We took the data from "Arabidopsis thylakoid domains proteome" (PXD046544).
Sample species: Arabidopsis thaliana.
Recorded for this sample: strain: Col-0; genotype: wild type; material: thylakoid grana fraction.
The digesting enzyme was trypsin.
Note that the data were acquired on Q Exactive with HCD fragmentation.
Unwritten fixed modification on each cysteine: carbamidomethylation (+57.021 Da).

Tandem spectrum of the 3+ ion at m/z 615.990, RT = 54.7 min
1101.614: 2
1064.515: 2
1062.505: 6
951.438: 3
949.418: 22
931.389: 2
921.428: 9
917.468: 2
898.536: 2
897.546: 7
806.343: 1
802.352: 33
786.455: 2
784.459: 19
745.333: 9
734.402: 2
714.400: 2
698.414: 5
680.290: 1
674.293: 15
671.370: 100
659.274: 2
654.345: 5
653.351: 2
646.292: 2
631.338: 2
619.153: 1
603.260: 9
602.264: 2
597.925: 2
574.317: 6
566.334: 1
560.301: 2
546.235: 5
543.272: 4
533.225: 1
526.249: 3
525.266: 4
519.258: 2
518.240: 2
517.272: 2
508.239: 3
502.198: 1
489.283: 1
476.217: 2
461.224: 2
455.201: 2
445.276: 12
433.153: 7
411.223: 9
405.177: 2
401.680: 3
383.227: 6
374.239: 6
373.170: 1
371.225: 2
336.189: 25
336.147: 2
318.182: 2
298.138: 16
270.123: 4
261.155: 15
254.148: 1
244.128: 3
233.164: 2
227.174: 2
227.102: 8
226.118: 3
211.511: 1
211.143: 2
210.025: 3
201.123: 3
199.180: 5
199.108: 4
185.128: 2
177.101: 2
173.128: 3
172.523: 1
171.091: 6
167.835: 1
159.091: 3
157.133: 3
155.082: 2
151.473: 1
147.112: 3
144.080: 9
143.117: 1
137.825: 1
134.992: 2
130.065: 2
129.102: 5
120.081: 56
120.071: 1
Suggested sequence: [Formyl]-WAM[Oxidation]LGAAGFIIPEALNK [60%]; or [Formyl]-W[Oxidation]AMLGAAGFIIPEALNK [25%]
These differ only in where the modification sits.
Measured neutral mass: 1844.948 Da
Labelled peaks for the first candidate: 120.081 (imm F); 129.102 (y1-H2O); 147.112 (y1); 157.133 (AL-CO internal); 159.091 (imm W); 185.128 (AL internal); 199.108 (PE-CO internal); 199.180 (II-CO internal); 211.143 (IP internal); 227.102 (PE internal); 227.174 (II internal); 244.128 (y2-NH3); 261.155 (y2); 298.138 (PEA internal); 318.182 (GFI internal); 336.189 (y6^2); 374.239 (y3); 411.223 (IPEA internal); 433.153 (b3); 445.276 (y4); 518.240 (a4); 525.266 (PEALN internal); 546.235 (b4); 574.317 (y5); 603.260 (b5); 654.345 (y6-NH3); 671.370 (y6); 674.293 (b6); 745.333 (b7); 784.459 (y7); 802.352 (b8); 897.546 (y8); 921.428 (a9); 949.418 (b9); 1062.505 (b10); 1101.614 (y10)